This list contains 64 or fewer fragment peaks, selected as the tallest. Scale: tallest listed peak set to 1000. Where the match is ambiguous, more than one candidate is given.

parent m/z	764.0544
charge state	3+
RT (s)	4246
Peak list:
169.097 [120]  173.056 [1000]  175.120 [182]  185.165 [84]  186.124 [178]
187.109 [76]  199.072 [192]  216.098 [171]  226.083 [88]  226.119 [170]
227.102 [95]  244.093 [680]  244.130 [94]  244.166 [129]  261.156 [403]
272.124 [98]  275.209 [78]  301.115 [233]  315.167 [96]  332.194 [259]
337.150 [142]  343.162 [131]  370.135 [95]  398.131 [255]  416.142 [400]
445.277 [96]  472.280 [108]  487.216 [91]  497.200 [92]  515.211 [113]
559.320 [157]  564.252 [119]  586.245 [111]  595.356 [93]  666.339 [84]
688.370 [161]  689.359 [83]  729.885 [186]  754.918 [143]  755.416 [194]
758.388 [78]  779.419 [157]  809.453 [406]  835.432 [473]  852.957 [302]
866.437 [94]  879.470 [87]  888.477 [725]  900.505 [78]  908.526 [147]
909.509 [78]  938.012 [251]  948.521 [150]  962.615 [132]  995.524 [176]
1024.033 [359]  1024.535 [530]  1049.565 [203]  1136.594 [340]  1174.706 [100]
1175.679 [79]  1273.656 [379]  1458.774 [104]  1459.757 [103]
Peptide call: DGAGDVAFVK[Carbamidomethyl]HSTIFENLANK
Confidence in the match: probable, 85%
Mods: carbamidomethylation on K10
Formula: C101H156N28O33
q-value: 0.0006
Species: Homo sapiens
Neutral mass: 2289.141 Da
Stretches of unproven order: D1-G2, N20-K21
Peak identities:
261.156,y2 +NK
332.194,y3 +A
445.277,y4 +L
559.320,y5 +N
688.370,y6 +E
835.432,y7 +F
948.521,y8 +I
1049.565,y9 +T
1136.594,y10 +S
1273.656,y11 +H
1458.774,y12 +K[Carbamidomethyl]
729.885,y12++
779.419,y13++ +V
852.957,y14++ +F
888.477,y15++ +A
938.012,y16++ +V
995.524,y17++ +D
1024.033,y18++ +G
173.056,b2 +DG
244.093,b3 +A
301.115,b4 +G
416.142,b5 +D
515.211,b6 +V
586.245,b7 +A
244.130,y2-NH3
315.167,y3-NH3
879.470,y15-H2O++
226.083,b3-H2O
398.131,b5-H2O
497.200,b6-H2O
216.098,a3
487.216,a6
272.124,int. GDV
343.162,int. AGDV
1024.535,y18++ M+1

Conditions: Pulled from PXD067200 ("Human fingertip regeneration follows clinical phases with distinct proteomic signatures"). Organism(s): Homo sapiens. The sample: material: wound fluid; clinical group: fingertip amputation wound; treatment: silicone finger cap. The peptides come from proteins digested with trypsin. Spectrometer: Q Exactive HF.